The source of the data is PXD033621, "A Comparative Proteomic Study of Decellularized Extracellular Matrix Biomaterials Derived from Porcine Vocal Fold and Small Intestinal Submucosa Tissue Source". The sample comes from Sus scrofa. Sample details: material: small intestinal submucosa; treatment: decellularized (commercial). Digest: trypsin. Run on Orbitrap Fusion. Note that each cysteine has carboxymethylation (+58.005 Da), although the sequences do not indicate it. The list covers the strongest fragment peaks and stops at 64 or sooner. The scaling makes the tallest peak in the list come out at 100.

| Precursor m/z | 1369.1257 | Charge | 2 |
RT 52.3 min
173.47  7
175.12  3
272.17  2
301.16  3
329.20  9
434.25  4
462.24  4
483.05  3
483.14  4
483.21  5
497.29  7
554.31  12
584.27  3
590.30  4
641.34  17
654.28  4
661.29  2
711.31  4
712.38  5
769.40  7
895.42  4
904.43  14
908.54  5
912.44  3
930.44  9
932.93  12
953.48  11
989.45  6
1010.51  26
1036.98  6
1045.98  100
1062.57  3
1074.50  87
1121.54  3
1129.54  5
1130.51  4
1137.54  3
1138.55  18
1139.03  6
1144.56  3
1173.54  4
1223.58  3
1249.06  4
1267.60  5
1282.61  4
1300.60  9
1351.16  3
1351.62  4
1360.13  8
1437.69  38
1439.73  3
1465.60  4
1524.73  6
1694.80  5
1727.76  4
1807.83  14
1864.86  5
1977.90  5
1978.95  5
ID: GFSGLQGP(ox)P(ox)GP(ox)P(ox)GSP(ox)GEQGPSGASGPAGPR
Certainty: favoured, 75%
Close rivals: none in contention
Assignments:
y1+: 175.12
y2+: 272.17
y3+: 329.20
y5+: 497.29
y6+: 554.31
y7+: 641.34
y8+: 712.38
y9+: 769.40
y11+: 953.48
y12+: 1010.51
y13+: 1138.55
y14+: 1267.60
y16+: 1437.69
y17+: 1524.73
y19+: 1694.80
y20+: 1807.83
y20++: 904.43
y21+: 1864.86
y21++: 932.93
y22+: 1977.90
y22++: 989.45
y23++: 1045.98
y24++: 1074.50
y27++: 1223.58
b5+: 462.24
b6+: 590.30
b10+: 930.44
b14+: 1300.60
b18+: 1727.76
y13-NH3+: 1121.54
y20-H2O++: 895.42
y23-H2O++: 1036.98
y25-H2O++: 1129.54
b10-H2O+: 912.44
b14-H2O+: 1282.61
a5+: 434.25
parent-H2O++: 1360.13